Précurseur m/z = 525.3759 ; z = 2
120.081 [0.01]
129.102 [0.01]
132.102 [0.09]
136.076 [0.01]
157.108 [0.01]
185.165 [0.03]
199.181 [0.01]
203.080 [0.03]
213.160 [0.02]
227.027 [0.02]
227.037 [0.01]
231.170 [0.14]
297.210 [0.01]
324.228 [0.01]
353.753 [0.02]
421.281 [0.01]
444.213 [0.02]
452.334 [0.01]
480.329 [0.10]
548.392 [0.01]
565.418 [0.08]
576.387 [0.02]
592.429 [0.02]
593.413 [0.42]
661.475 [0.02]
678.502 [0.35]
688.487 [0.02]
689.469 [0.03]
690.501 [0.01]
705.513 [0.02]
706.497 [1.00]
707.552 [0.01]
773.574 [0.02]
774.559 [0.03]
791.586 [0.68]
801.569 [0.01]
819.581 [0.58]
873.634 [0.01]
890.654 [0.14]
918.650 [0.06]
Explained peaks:
132.102	y1 +L
231.170	y2 +V
480.329	b4
593.413	b5 +L
297.210	b5^2+
706.497	b6 +L
353.753	b6^2+
819.581	b7 +L
918.650	b8 +V
213.160	y2-18
576.387	b5-17
688.487	b6-18
689.469	b6-17
801.569	b7-18
452.334	a4
565.418	a5
678.502	a6
791.586	a7
890.654	a8
324.228	int LPL
Proposed sequence: RLPLLLLVL (confidence 0.35); alternatively RILPLLLVL (confidence 0.25); alternatively RPLLILIVL (confidence 0.20); alternatively LPRLLLLVL (confidence 0.10)

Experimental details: The sample was taken from Homo sapiens. Sample details: material: lung tumor tissue; clinical group: non-small cell lung carcinoma; extract: MHC class I immunoprecipitation (W6/32), eluted peptides. The peptides went into the measurement without being digested by a protease. Spectra from orbitrap.